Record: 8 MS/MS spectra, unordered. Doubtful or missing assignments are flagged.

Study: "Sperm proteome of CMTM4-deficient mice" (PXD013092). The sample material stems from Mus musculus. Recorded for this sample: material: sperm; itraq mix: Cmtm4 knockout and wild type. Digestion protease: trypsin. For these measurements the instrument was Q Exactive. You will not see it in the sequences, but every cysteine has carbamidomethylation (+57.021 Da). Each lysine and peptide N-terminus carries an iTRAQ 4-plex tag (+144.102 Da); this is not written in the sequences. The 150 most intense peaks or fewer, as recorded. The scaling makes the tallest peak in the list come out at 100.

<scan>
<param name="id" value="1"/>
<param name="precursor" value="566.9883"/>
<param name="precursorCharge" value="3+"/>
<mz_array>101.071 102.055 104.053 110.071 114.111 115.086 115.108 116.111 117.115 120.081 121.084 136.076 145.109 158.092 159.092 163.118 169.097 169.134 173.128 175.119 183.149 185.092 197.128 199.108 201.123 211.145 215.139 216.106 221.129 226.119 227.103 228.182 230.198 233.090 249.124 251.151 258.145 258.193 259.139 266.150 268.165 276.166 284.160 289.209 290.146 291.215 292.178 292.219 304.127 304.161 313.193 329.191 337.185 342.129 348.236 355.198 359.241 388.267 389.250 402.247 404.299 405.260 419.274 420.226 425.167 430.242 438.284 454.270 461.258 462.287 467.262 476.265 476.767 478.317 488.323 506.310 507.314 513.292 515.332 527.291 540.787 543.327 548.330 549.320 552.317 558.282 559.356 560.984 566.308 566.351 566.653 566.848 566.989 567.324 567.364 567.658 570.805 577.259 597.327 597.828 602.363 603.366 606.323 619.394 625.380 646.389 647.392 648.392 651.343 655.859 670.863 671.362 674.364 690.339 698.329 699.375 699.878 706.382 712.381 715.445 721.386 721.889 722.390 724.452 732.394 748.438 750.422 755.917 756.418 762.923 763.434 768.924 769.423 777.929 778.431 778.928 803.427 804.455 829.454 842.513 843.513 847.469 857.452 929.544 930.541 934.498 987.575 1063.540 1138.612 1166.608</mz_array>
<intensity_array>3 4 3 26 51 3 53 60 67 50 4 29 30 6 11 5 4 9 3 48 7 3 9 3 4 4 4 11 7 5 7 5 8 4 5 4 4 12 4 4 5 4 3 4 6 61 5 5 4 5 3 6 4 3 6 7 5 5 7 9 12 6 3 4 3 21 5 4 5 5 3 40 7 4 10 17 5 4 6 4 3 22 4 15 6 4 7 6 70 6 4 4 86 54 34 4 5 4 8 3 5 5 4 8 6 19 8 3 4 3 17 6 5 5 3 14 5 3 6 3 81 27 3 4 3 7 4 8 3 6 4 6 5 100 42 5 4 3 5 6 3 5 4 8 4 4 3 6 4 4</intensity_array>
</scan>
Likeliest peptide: LMGLDSTIVHLSLR - 0.35 / LTREAM(+15.99)RNYLK - 0.05 / other - 0.60
Another sequence also explains some of the peaks.
Peak assignments, assuming the first: 721.39 = y13(2+), 117.12 = reporter, 116.11 = reporter, 115.11 = reporter, 114.11 = reporter, 175.12 = y1, 145.11 = cleaved tag, 721.89 = y13(2+) 13C, 110.07 = immonium H, 258.19 = b1, 488.32 = y4, 597.33 = b10-18(2+), 230.20 = a1, 625.38 = y5, 712.38 = y13-18(2+), 158.09 = y1-17, 762.92 = b13(2+), 560.98 = p-18(3+), 674.36 = b5, 606.32 = b10(2+), 724.45 = y6, 706.38 = b12(2+), 419.27 = y7(2+), 313.19 = y5(2+), 722.39 = y13(2+) 13C2, 104.05 = immonium M, 597.83 = b10-18(2+) 13C

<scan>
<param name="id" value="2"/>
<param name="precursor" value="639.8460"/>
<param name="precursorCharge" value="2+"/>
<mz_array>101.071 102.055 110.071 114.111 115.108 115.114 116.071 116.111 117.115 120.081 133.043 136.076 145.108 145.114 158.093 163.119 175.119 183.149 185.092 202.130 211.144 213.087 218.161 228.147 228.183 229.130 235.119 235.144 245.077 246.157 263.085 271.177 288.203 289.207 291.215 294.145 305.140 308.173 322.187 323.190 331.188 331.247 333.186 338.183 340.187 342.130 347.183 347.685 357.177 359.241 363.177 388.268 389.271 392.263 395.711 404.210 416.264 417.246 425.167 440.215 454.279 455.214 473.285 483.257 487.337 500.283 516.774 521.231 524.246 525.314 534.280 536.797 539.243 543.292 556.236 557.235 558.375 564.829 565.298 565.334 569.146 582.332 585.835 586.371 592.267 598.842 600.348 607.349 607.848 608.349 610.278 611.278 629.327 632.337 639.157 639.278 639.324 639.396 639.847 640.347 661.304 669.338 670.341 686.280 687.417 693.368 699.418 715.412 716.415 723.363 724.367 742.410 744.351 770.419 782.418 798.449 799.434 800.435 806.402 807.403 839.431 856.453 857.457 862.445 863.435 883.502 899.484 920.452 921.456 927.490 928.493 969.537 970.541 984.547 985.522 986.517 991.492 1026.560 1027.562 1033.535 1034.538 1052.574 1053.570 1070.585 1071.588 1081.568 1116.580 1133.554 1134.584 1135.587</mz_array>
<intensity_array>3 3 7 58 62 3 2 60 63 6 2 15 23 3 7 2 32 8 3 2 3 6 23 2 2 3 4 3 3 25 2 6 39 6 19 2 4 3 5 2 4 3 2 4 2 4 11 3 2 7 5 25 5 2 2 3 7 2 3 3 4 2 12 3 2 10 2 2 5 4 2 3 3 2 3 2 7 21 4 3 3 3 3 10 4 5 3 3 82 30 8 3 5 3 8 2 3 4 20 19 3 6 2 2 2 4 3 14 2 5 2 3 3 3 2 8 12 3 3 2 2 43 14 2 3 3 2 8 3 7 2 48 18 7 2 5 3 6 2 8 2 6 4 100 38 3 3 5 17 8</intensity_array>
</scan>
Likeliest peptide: TLGGLEM(+15.99)ELR - 0.99
Peak assignments: 607.85 = p-64(2+), 117.12 = reporter, 115.11 = reporter, 116.11 = reporter, 114.11 = reporter, 969.54 = y9-64, 856.45 = y8-64, 288.20 = y2, 175.12 = y1, 608.35 = p-64(2+) 13C, 246.16 = b1, 388.27 = a3, 218.16 = a1, 145.11 = cleaved tag, 639.85 = p(2+), 640.35 = p(2+) 13C, 970.54 = y9-64 13C, 857.46 = y8-64 13C, 715.41 = b6, 473.29 = b4, 799.43 = y7-64, 586.37 = b5, 500.28 = y4-64, 798.45 = b7-64, 1033.54 = y9, 920.45 = y8, 927.49 = b8-64, 158.09 = y1-17, 558.38 = a5, 416.26 = b3, 359.24 = b2, 289.21 = y2 13C, 271.18 = y2-17, 629.33 = y5-64, 389.27 = a3 13C, 991.49 = b8, 102.06 = immonium E, 742.41 = y6-64, 800.44 = y7-64 13C, 331.25 = a2, 863.44 = y7, 921.46 = y8 13C, 806.40 = y6, 115.11 = reporter, 716.42 = b6 13C, 928.49 = b8-64 13C, 417.25 = y3, 687.42 = a6, 357.18 = internal GGLE, 862.45 = b7, 1034.54 = y9 13C, 807.40 = y6 13C

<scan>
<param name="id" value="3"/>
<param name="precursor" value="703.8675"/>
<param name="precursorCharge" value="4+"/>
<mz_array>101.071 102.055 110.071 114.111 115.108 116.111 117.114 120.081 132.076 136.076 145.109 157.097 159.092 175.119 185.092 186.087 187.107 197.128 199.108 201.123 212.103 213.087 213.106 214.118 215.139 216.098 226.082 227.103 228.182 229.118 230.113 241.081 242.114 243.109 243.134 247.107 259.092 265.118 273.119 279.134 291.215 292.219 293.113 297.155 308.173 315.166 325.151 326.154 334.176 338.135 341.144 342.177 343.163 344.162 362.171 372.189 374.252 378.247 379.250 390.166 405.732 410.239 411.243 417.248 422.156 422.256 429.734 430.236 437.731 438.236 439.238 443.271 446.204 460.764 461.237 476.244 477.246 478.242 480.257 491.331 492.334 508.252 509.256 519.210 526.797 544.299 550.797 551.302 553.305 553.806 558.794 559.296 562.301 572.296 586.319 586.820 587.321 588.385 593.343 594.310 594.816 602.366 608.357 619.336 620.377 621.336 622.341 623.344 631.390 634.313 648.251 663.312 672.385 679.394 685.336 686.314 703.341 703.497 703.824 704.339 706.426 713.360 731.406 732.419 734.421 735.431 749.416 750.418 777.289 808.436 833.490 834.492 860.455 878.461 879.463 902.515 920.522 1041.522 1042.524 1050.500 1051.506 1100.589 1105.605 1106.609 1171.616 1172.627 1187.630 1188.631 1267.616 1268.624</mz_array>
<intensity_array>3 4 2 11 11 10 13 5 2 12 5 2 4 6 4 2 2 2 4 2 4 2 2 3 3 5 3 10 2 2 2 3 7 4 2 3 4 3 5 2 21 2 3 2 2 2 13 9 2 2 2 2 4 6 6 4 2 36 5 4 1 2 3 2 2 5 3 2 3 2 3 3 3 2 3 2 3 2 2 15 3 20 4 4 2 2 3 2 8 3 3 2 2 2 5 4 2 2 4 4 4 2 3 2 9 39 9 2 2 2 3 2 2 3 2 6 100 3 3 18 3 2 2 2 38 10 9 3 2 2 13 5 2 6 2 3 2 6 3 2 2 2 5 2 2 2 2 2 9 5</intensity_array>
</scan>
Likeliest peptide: YAELLVSQGVVNQPEYEEEISK - 0.99
Peak assignments: 621.34 = b4, 734.42 = b5, 378.25 = y2, 291.22 = y1, 508.25 = b3, 491.33 = y3, 117.11 = reporter, 833.49 = b6, 136.08 = immonium Y, 115.11 = reporter, 114.11 = reporter, 116.11 = reporter, 735.43 = b5 13C, 227.10 = internal PE, 749.42 = y5, 620.38 = y4, 622.34 = b4 13C, 1267.62 = y9, 878.46 = y6, 1041.52 = y7, 216.10 = internal SQ, 145.11 = cleaved tag, 834.49 = b6 13C, 379.25 = y2 13C, 273.12 = internal SQG, 1105.61 = b9, 1268.62 = y9 13C, 390.17 = internal PEY, 199.11 = internal PE-28, 509.26 = b3 13C, 372.19 = internal VSQG, 593.34 = a4, 259.09 = internal EE, 519.21 = internal PEYE, 243.11 = internal NQ, 102.06 = immonium E, 293.11 = internal EY, 215.14 = internal EL-28, 101.07 = immonium Q, 750.42 = y5 13C, 241.08 = internal EE-18, 1042.52 = y7 13C, 492.33 = y3 13C, 648.25 = internal PEYEE, 214.12 = internal VN, 706.43 = a5, 265.12 = internal EY-28, 902.52 = b7-18, 731.41 = y5-18, 342.18 = internal VNQ, 1106.61 = b9 13C, 777.29 = internal PEYEEE, 308.17 = b1, 602.37 = y4-18, 292.22 = y1 13C, 422.16 = internal EYE, 297.16 = internal VSQ-18, 623.34 = b4 13C2, 879.46 = y6 13C, 634.31 = y9(2+), 860.46 = y6-18, 315.17 = internal VSQ, 920.52 = b7, 480.26 = a3, 187.11 = internal VS, 186.09 = internal QG, 157.10 = internal GV, 243.13 = internal EL, 201.12 = internal IS

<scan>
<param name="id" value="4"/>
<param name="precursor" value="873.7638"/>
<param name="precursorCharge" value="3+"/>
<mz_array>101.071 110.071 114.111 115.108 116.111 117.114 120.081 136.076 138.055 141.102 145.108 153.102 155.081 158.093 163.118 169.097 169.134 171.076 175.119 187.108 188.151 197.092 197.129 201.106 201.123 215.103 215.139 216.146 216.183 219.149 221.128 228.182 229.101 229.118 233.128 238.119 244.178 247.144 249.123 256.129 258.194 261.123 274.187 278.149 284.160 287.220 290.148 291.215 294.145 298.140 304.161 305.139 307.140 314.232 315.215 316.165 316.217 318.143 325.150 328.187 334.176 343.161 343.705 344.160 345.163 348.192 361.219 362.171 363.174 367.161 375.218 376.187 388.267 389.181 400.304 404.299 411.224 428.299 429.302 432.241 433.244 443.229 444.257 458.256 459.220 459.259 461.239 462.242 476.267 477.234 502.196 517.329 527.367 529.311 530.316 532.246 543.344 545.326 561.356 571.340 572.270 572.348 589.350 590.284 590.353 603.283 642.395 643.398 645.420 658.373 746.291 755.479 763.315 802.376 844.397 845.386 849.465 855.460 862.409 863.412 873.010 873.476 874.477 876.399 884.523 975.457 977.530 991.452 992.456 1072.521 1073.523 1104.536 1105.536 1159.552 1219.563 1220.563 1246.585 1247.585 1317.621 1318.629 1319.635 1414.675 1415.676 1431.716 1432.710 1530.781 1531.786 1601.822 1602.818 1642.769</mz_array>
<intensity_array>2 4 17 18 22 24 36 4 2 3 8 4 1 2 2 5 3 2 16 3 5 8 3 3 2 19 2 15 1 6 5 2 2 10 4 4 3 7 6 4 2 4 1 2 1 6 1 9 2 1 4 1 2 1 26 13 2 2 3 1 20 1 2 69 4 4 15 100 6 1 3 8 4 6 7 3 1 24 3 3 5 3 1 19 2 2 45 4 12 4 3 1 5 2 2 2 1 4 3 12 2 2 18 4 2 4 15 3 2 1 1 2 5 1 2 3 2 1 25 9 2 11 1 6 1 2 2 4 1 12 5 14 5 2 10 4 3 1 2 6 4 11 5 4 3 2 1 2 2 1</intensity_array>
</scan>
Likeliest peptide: VMTIPYQPMPASSPVICAGGQDR - 0.99
Peak assignments: 117.11 = reporter, 116.11 = reporter, 458.26 = b3-18, 589.35 = b4, 115.11 = reporter, 114.11 = reporter, 175.12 = y1, 476.27 = b3, 571.34 = b4-18, 1072.52 = y10, 1414.68 = y14, 145.11 = cleaved tag, 876.40 = y8, 763.32 = y7, 1415.68 = y14 13C, 1073.52 = y10 13C, 136.08 = immonium Y, 238.12 = y4(2+), 603.28 = y6, 1246.59 = y12, 244.18 = b1, 375.22 = b2, 561.36 = a4, 1159.55 = y11, 101.07 = immonium Q, 532.25 = y5, 590.35 = b4 13C, 459.26 = b3-18 13C, 572.35 = b4-18 13C, 158.09 = y1-17, 849.47 = b6, 1317.62 = y13, 977.53 = b7, 1247.59 = y12 13C, 216.18 = a1, 746.29 = y7-17, 1642.77 = y16, 290.15 = y2

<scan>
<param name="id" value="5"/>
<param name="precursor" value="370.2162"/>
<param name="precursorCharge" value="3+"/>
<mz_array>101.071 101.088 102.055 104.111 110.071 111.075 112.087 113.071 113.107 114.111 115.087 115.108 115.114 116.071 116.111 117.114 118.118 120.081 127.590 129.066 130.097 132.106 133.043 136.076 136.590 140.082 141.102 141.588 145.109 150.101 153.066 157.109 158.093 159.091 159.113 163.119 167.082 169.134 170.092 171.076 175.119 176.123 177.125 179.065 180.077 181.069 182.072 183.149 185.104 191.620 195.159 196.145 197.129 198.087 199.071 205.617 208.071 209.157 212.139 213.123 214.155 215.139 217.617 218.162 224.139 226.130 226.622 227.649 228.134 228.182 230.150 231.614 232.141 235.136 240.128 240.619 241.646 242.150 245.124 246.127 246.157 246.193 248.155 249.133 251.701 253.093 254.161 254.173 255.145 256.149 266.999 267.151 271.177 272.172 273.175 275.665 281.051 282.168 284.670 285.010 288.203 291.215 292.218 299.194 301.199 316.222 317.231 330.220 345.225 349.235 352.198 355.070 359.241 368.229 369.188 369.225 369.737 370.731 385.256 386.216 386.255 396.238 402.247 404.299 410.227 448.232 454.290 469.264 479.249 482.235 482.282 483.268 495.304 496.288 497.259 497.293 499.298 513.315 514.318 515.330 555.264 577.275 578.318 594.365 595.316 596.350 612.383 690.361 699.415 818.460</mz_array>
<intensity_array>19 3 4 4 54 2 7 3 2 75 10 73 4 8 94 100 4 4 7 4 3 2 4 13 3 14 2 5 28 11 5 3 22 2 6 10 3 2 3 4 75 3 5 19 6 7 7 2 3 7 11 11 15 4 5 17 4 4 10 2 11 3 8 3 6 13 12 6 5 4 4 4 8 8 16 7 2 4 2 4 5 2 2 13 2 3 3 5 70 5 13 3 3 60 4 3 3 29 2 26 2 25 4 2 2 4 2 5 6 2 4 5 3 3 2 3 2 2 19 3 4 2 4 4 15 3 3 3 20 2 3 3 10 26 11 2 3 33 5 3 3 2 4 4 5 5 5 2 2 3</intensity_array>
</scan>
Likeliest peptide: HQSVQLPR - 0.99
Peak assignments: 117.11 = reporter, 116.11 = reporter, 175.12 = y1, 114.11 = reporter, 115.11 = reporter, 255.15 = y2-17, 272.17 = y2, 110.07 = immonium H, 513.32 = y4, 282.17 = b1, 145.11 = cleaved tag, 496.29 = y4-17, 158.09 = y1-17, 479.25 = b3-18, 385.26 = y3, 101.07 = immonium Q, 205.62 = b2(2+), 240.13 = b3-18(2+), 410.23 = b2, 249.13 = b3(2+), 214.16 = internal QL-28, 497.26 = b3, 495.30 = y4-18, 112.09 = immonium R-17, 240.62 = b3-17(2+), 514.32 = y4 13C, 254.17 = a1, 256.15 = y2-17 13C, 228.13 = internal VQ, 141.59 = b1(2+), 612.38 = y5, 273.18 = y2 13C, 115.11 = reporter, 578.32 = b4-18, 242.15 = internal QL, 118.12 = reporter 13C, 254.16 = y2-18, 368.23 = y3-17, 176.12 = y1 13C, 136.59 = y2(2+), 157.11 = y1-18, 469.26 = a3, 111.08 = immonium H 13C, 497.29 = y4-17 13C, 699.42 = y6

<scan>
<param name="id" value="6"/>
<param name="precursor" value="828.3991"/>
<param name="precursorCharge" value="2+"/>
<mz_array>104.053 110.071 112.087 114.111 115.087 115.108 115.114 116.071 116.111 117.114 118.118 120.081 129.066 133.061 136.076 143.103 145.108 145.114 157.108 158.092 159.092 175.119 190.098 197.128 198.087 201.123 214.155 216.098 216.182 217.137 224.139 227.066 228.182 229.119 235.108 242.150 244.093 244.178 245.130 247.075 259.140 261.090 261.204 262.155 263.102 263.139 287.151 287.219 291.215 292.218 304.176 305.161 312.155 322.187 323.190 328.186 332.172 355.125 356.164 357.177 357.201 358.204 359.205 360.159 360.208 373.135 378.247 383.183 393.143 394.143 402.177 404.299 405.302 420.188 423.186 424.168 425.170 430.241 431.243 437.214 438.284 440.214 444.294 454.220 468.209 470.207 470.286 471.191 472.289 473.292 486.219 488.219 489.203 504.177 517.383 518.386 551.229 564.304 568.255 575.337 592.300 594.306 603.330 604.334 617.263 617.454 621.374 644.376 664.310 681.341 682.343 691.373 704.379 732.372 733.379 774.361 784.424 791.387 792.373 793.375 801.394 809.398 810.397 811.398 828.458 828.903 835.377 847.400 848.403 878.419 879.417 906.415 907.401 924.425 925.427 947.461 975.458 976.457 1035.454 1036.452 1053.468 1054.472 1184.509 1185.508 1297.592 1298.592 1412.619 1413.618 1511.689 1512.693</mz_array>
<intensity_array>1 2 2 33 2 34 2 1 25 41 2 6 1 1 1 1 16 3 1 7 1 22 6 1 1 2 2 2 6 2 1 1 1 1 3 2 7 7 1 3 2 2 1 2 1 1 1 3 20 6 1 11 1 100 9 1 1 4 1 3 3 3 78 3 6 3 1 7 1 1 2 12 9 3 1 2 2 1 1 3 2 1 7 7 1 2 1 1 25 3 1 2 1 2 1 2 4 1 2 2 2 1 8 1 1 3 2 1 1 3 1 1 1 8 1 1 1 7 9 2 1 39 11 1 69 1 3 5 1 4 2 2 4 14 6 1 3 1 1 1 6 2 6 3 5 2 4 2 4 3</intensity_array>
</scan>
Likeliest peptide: VDIMENQIMDFR as its M+1 isotope - 0.90
Peak assignments: 322.19 = y2, 359.21 = b2, 117.11 = reporter, 809.40 = y6, 115.11 = reporter, 114.11 = reporter, 472.29 = b3, 116.11 = reporter, 175.12 = y1, 145.11 = cleaved tag, 305.16 = y2-17, 810.40 = y6 13C, 323.19 = y2 13C, 792.37 = y6-17, 732.37 = b5, 603.33 = b4, 244.09 = internal EN, 444.29 = a3, 791.39 = y6-18, 244.18 = b1, 158.09 = y1-17, 120.08 = immonium F, 360.21 = b2 13C, 216.18 = a1, 551.23 = y4-17, 437.21 = y3, 360.16 = internal DIM, 420.19 = y3-17, 681.34 = y5, 235.11 = internal DF-28, 473.29 = b3 13C, 247.08 = internal MD, 115.11 = reporter, 906.42 = y7-17, 793.38 = y6-17 13C, 242.15 = internal QI, 214.16 = internal QI-28, 201.12 = internal DI-28, 568.26 = y4, 261.09 = internal ME, 118.12 = reporter 13C, 216.10 = internal EN-28, 112.09 = immonium R-17, 575.34 = a4, 217.14 = internal IM-28, 488.22 = internal IMEN, 263.10 = internal DF, 245.13 = internal IM, 704.38 = a5, 104.05 = immonium M, 733.38 = b5 13C, 229.12 = internal DI, 394.14 = internal MDF, 304.18 = y2-18, 1035.45 = y8-17, 157.11 = y1-18, 811.40 = y6 13C2, 664.31 = y5-17, 604.33 = b4 13C, 489.20 = internal DIME, 1036.45 = y8-17 13C, 682.34 = y5 13C

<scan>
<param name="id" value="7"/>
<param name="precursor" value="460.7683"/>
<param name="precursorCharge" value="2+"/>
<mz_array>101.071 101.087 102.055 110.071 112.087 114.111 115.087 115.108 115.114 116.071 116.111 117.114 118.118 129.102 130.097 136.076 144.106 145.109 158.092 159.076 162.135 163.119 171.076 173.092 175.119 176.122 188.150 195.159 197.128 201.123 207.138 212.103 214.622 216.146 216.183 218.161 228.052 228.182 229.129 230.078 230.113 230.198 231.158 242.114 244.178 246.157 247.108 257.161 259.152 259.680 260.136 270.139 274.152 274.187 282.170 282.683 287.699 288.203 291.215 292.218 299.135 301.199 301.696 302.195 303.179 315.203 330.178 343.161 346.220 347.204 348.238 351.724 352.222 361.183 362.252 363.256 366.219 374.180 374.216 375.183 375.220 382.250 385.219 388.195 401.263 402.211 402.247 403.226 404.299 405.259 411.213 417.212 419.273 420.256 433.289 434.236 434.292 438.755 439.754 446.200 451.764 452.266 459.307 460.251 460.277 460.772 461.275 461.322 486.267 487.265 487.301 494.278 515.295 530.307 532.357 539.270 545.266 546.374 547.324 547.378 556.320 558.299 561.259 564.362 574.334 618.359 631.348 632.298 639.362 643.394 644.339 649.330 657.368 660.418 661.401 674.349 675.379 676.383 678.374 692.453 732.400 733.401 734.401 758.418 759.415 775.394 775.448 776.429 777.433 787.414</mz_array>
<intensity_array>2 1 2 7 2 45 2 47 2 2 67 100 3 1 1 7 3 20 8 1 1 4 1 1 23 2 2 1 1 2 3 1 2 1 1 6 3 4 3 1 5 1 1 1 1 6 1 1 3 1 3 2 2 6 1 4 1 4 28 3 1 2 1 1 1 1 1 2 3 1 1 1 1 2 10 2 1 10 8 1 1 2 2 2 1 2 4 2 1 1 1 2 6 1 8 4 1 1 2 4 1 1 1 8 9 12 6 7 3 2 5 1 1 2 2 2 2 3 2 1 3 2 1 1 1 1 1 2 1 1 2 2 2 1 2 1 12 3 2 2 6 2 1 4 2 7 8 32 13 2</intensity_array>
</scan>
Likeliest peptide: TGAISTAR - 0.99
Peak assignments: 117.11 = reporter, 116.11 = reporter, 115.11 = reporter, 114.11 = reporter, 175.12 = y1, 145.11 = cleaved tag, 675.38 = b6, 460.77 = p(2+), 374.22 = b3, 158.09 = y1-17, 218.16 = a1, 246.16 = b1, 461.28 = p(2+) 13C, 487.30 = b4, 434.24 = y4, 346.22 = a3, 676.38 = b6 13C, 118.12 = reporter 13C, 229.13 = y2-17, 556.32 = b5-18, 115.11 = reporter, 112.09 = immonium R-17, 657.37 = b6-18, 547.32 = y5, 417.21 = y4-17, 176.12 = y1 13C, 574.33 = b5, 330.18 = y3-17, 451.76 = p-18(2+), 459.31 = a4, 618.36 = y6, 303.18 = b2, 375.22 = b3 13C, 452.27 = p-18(2+) 13C, 347.20 = y3

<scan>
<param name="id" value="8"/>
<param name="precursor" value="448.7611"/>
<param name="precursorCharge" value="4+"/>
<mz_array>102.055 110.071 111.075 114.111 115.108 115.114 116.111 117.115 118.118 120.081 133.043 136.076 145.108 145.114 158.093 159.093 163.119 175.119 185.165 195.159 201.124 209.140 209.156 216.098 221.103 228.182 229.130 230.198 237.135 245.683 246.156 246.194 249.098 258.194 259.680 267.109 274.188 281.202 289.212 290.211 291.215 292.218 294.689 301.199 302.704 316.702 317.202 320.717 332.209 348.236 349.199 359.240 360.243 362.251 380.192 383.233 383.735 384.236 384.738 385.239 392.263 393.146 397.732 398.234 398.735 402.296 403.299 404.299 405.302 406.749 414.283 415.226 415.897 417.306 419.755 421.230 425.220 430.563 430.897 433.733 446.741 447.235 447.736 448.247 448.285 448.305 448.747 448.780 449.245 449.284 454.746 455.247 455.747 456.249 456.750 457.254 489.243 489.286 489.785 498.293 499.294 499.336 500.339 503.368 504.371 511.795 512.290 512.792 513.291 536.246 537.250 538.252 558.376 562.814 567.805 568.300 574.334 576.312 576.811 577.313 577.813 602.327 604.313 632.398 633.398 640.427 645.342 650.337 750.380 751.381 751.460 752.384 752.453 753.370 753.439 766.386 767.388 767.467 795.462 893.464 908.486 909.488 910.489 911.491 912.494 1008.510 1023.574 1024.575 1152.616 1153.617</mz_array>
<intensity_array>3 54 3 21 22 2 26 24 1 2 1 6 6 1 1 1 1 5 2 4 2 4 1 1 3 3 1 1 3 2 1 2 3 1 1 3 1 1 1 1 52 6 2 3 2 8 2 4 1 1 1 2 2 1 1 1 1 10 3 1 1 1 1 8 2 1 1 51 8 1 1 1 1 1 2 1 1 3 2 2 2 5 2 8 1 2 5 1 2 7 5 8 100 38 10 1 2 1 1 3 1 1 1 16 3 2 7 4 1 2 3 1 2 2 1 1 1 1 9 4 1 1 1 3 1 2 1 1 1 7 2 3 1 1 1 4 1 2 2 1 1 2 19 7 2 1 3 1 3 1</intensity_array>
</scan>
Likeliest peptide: KTNYDIEHVIK - 0.99
Peak assignments: 455.75 = b5(2+), 110.07 = immonium H, 291.22 = y1, 404.30 = y2, 456.25 = b5(2+) 13C, 116.11 = reporter, 117.12 = reporter, 115.11 = reporter, 114.11 = reporter, 910.49 = b5, 503.37 = y3, 456.75 = b5(2+) 13C2, 576.81 = b7(2+), 405.30 = y2 13C, 316.70 = b3(2+), 398.23 = b4(2+), 911.49 = b5 13C, 512.29 = b6(2+), 145.11 = cleaved tag, 136.08 = immonium Y, 292.22 = y1 13C, 577.31 = b7(2+) 13C, 209.14 = internal HV-28, 512.79 = b6(2+) 13C, 320.72 = y4(2+), 102.06 = immonium E, 1152.62 = b7, 504.37 = y3 13C, 632.40 = b3, 430.56 = b8(3+), 249.10 = internal EH-18, 267.11 = internal EH, 1023.57 = b6, 111.08 = immonium H 13C, 237.14 = internal HV, 640.43 = y4, 398.74 = b4(2+) 13C, 912.49 = b5 13C2, 446.74 = b5-18(2+), 751.46 = y5-18, 430.90 = b8(3+) 13C, 795.46 = b4, 317.20 = b3(2+) 13C, 767.47 = a4, 115.11 = reporter, 1153.62 = b7 13C, 577.81 = b7(2+) 13C2, 417.31 = b1, 209.16 = b1(2+), 1024.58 = b6 13C, 457.25 = b5(2+) 13C3, 216.10 = internal TN, 259.68 = b2(2+), 380.19 = internal IEH, 633.40 = b3 13C, 567.81 = b7-18(2+), 274.19 = y1-17, 645.34 = b8(2+), 118.12 = reporter 13C, 893.46 = b5-17, 513.29 = b6(2+) 13C2